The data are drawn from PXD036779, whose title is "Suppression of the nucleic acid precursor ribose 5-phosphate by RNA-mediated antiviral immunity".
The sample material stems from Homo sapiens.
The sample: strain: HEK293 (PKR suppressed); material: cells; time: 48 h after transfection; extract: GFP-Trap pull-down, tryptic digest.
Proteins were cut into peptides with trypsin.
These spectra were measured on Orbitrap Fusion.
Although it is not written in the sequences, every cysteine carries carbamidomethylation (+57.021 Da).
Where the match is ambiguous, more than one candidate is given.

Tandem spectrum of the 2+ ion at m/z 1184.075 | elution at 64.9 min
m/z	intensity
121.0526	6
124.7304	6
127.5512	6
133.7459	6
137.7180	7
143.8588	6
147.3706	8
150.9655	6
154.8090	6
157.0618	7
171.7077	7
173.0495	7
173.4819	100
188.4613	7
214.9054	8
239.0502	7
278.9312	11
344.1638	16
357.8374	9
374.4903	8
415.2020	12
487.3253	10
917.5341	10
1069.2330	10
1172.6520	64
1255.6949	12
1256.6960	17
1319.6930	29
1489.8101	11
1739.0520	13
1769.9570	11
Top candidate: STSDGSPVM[Oxidation]AVM[Oxidation]PGTTDTIQVLK (prob. 0.60) / other (prob. 0.40)
Measured neutral mass: 2366.135 Da
Annotated peaks: int. PVM[Oxidation] 344.1638, int. PVM[Oxidation]A 415.2020, y4+ 487.3253, y8+ 917.5341, y11+ 1172.6520, y12-CH4SO+ 1255.6949, y12-CH4SO+ isotope 1256.6960, y12+ 1319.6930, y14+ 1489.8101